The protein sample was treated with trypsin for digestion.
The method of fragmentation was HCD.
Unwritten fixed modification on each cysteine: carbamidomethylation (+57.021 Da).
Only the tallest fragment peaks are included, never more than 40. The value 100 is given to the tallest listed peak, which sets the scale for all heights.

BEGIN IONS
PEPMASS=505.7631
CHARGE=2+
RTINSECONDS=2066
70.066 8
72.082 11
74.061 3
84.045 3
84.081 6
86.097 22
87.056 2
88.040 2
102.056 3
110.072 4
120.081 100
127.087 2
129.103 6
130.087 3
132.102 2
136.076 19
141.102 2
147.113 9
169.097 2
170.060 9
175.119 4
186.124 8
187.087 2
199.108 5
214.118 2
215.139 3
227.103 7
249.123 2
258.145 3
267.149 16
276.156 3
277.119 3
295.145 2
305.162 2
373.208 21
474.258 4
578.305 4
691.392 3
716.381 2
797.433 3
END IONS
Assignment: FFEITPEK (80%) / FFELTPEK (20%)
Precursor neutral mass: 1009.512 Da
Fragment ions under the best match:
70.066,Imm-P
74.061,Imm-T
84.045,Imm-E-H2O
84.081,Imm-K-NH3
86.097,Imm-L/I
102.056,Imm-E
120.081,Imm-F
129.103,y1-H2O
130.087,y1-NH3
147.113,y1
199.108,internal-TP
215.139,internal-IT
227.103,internal-PE
249.123,internal-FE-CO
258.145,y2-H2O
267.149,a2
276.156,y2
277.119,internal-FE
295.145,b2
373.208,y3
474.258,y4
716.381,y6